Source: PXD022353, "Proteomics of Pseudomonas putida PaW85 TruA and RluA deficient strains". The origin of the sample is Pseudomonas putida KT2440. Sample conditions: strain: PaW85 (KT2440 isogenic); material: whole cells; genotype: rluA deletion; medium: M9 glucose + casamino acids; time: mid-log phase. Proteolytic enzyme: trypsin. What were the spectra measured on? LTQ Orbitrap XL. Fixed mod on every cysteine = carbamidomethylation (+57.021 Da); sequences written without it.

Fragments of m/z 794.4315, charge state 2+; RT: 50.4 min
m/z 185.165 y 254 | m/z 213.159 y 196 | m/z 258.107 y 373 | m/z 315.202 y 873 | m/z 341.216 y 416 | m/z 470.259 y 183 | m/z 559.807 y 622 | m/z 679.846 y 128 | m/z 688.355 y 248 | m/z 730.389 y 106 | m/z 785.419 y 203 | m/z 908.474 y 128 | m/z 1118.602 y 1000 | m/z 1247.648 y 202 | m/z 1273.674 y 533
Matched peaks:
mz,ion
315.202,y(3) +PAK
908.474,y(9)
1118.602,y(11) +PL
559.807,y(11)++
1247.648,y(12) +E
688.355,y(13)++ +Q
213.159,b(2) +VI
341.216,b(3) +Q
470.259,b(4) +E
1273.674,b(12)
679.846,y(13)-NH3++
185.165,a(2)
785.419,precursor-H2O++
258.107,internal-QE
Proposed peptides:
1) VIQEPLGGAHRDPAK (90%)
Modified residues: none; Monoisotopic mass: 1586.8529 Da; Precursor mass error: -2.8 ppm; Intensity explained: 98%; Protein match: Acetyl-coenzyme A carboxylase carboxyl transferase subunit alpha (accA, Q88MG4); Stretches of unproven order: V1-I2, P5-L6, G7-D12, P13-K15